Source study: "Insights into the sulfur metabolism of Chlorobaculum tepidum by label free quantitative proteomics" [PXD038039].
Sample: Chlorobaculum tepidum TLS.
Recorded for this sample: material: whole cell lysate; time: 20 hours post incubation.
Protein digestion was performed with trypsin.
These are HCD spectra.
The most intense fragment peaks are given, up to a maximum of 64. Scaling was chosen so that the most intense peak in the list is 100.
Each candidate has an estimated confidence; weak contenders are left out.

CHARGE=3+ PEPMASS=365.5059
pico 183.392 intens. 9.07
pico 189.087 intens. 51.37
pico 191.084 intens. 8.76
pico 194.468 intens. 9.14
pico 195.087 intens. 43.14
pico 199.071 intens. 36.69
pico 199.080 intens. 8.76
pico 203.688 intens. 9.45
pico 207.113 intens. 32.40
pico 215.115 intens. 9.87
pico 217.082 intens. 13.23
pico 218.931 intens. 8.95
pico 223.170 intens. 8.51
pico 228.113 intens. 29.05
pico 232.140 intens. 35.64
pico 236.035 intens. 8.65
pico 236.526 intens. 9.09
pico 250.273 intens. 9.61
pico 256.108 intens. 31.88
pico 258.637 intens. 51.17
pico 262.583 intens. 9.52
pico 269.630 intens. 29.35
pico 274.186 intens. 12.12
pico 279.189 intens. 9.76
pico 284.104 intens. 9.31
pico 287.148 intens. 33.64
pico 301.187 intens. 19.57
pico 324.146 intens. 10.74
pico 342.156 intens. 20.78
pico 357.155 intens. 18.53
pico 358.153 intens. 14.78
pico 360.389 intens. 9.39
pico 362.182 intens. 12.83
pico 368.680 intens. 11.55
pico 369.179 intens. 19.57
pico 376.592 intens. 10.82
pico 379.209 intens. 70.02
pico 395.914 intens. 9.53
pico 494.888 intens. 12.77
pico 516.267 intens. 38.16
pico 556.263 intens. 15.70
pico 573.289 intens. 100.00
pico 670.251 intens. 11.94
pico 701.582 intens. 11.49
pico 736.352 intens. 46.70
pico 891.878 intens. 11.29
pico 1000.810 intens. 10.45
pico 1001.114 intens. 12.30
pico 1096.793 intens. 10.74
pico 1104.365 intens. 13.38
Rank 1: DTAAYGHFGR, probability 99%
Modifications: none; Chemical formula: C48H67N15O15; Calculated mass: 1093.4941 Da; Precursor error: +1.6 ppm; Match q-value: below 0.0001; From protein: S-adenosylmethionine synthase (metK, Q8KEG7); Location: 375-384; Taxon: Chlorobaculum tepidum; Precursor neutral mass: 1093.496 Da; Order not shown by the fragments: D1-T2, G9-R10
Ions assigned:
a2: 189.087
GH internal: 195.087
b2-18: 199.071
y2-17: 215.115
b2: 217.082
y2: 232.140
y4^2: 258.637
y5^2: 287.148
GHF internal: 342.156
YGH internal: 358.153
y3-17: 362.182
y6^2: 368.680
y3: 379.209
y4: 516.267
y5-17: 556.263
y5: 573.289
y6: 736.352